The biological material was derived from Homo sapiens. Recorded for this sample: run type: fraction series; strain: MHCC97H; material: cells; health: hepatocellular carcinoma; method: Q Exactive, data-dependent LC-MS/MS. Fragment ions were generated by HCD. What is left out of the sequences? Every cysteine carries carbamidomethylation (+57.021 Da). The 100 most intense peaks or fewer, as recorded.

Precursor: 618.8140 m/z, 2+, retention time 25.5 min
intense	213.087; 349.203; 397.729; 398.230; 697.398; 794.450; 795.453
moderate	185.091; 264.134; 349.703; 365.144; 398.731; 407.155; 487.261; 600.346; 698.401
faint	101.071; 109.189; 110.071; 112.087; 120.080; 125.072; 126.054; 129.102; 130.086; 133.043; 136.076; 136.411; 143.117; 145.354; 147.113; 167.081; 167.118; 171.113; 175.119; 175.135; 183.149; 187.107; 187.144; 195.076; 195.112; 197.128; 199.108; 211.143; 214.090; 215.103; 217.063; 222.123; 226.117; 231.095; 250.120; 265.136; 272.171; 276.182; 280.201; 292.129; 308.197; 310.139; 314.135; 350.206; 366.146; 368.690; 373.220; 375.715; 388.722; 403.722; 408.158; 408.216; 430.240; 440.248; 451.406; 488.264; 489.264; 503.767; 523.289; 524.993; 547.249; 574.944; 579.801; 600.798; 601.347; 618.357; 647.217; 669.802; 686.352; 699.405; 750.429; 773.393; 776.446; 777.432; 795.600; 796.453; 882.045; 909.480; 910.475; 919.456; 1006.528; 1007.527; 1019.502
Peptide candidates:
  (ac)-STPDPPLGGTPR, secure, 99%
Precursor error: -0.9 ppm; Protein's organism: Homo sapiens; Measured neutral mass: 1235.613 Da
Fragment ions: 397.729: y8++ | 794.450: y8 | 398.230: y8++ M+1 | 213.087: b2-H2O | 795.453: y8 M+1 | 697.398: y7 | 349.203: y7++ | 487.261: y5 | 398.731: y8++ M+2 | 698.401: y7 M+1 | 600.346: y6 | 349.703: y7++ M+1 | 796.453: y8 M+2 | 272.171: y2 | 909.480: y9 | 214.090: b2-H2O M+1 | 183.149: int(PL-CO) | 488.264: y5 M+1 | 175.119: y1 | 1006.528: y10 | 310.139: b3-H2O | 314.135: int(TPD) | 430.240: y4 | 910.475: y9 M+1 | 601.347: y6 M+1 | 523.289: int(PPLGGT) | 171.113: int(LG) | 211.143: int(PL) | 503.767: y10++ | 199.108: int(TP) | 1007.527: y10 M+1 | 699.405: y7 M+2 | 308.197: int(PPL) | 112.087: R-NH3 immonium | 388.722: y8-H2O++ | 373.220: y3 | 195.112: int(PP) | 776.446: y8-H2O | 489.264: y5 M+2 | 350.206: y7++ M+2 | 143.117: int(LG-CO) | 231.095: b2 | 167.118: int(PP-CO)